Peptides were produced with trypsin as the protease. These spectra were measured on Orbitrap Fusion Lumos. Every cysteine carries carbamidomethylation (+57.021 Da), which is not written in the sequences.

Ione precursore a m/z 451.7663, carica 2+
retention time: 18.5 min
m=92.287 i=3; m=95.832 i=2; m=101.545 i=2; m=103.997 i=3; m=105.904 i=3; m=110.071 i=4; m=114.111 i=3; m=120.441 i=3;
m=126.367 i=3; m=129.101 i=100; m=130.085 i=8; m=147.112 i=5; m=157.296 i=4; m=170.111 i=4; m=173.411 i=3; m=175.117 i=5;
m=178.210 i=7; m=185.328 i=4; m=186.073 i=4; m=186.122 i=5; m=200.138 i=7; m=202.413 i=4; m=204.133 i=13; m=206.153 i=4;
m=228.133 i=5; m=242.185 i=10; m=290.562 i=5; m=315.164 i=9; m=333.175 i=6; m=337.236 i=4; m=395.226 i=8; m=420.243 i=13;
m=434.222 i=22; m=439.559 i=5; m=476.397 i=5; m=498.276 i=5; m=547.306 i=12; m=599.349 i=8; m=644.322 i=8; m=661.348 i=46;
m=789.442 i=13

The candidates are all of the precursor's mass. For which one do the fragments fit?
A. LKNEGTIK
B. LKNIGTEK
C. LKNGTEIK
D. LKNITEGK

Answer D: LKNITEGK.

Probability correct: 99%
Marked peaks:
147.11  y1
204.13  y2
333.18  y3
434.22  y4
547.31  y5
661.35  y6
789.44  y7
395.23  y7++
242.19  b2
129.10  y1-H2O
130.09  y1-NH3
186.12  y2-H2O
315.16  y3-H2O
644.32  y6-NH3
200.14  int(NI-CO)
228.13  int(NI)